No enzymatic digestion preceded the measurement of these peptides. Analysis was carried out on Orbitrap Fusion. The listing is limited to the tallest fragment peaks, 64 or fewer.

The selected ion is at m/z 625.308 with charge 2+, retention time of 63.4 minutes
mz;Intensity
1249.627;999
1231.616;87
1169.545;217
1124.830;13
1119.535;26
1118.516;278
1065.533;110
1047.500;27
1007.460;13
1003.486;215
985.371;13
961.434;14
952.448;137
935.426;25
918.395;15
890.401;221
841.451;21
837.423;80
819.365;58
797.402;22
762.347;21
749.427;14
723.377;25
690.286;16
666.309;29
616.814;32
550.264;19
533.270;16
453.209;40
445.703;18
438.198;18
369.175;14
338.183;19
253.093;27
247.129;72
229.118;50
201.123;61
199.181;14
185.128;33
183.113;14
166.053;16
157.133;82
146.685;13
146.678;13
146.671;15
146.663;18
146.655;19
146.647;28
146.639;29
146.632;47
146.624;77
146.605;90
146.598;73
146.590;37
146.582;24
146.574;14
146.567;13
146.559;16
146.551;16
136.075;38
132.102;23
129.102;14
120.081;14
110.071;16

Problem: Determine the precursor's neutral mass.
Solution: That works out to 1248.601 Da: (m/z − 1.00728) × 2.

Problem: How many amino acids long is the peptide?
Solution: 12 residues long.

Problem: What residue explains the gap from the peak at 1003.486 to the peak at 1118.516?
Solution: The spacing of 115.030 matches aspartate (D), whose residue mass is 115.027.

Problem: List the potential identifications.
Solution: SLHDPPDGALDI
Estimated probability: 0.99

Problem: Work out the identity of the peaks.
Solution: 110.071 imm. H, 132.102 y(1), 183.113 b(2)-H2O, 201.123 b(2), 229.118 y(2)-H2O, 247.129 y(2), 338.183 b(3), 438.198 int(PPDGA), 445.703 b(9) 2+, 453.209 b(4), 550.264 b(5), 762.347 b(7), 797.402 y(8), 819.365 b(8), 890.401 b(9), 1003.486 b(10), 1118.516 b(11)
Probably mixed in: ALLDNGTRYNL/2 at m/z 625.33, with 185.128 b(2), 723.377 y(6), 837.423 y(7), 841.451 b(8), 952.448 y(8), 1065.533 y(9)